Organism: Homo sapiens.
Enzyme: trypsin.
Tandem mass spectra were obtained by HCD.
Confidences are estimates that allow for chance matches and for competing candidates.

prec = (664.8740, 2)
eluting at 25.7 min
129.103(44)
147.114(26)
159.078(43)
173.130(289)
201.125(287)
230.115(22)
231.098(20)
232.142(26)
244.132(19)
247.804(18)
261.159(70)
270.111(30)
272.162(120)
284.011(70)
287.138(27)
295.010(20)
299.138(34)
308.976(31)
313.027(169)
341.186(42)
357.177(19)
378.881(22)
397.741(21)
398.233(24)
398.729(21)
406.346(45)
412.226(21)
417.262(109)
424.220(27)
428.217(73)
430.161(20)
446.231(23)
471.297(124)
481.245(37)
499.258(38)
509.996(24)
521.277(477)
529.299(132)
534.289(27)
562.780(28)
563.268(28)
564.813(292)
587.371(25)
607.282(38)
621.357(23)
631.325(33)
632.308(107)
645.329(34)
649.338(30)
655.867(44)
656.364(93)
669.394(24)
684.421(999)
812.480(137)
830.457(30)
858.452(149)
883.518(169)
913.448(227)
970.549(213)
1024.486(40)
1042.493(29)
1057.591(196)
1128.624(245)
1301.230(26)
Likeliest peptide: SLASSAQPGLGKGR (near certain, 99%)
Molecular formula: C55H97N19O19; Mass error: +9.5 ppm; Cleavages seen: 10 of 13; Source protein: Centrosomal protein of 170 kDa protein B (CEP170B, Q9Y4F5); Species: Homo sapiens; Observed mass: 1327.733 Da; Residues the ladder does not order: G9-L10, G11-K12, G13-R14
Peak labels:
* 232.142 = y2
* 417.262 = y4
* 587.371 = y6
* 684.421 = y7
* 812.480 = y8
* 883.518 = y9
* 970.549 = y10
* 1057.591 = y11
* 529.299 = y11++
* 1128.624 = y12
* 564.813 = y12++
* 621.357 = y13++
* 201.125 = b2
* 272.162 = b3
* 446.231 = b5
* 645.329 = b7
* 398.233 = y8-NH3++
* 341.186 = b4-H2O
* 428.217 = b5-H2O
* 499.258 = b6-H2O
* 173.130 = a2
* 655.867 = precursor-H2O++
* 656.364 = precursor-NH3++
* 159.078 = int AS
* 287.138 = int SAQ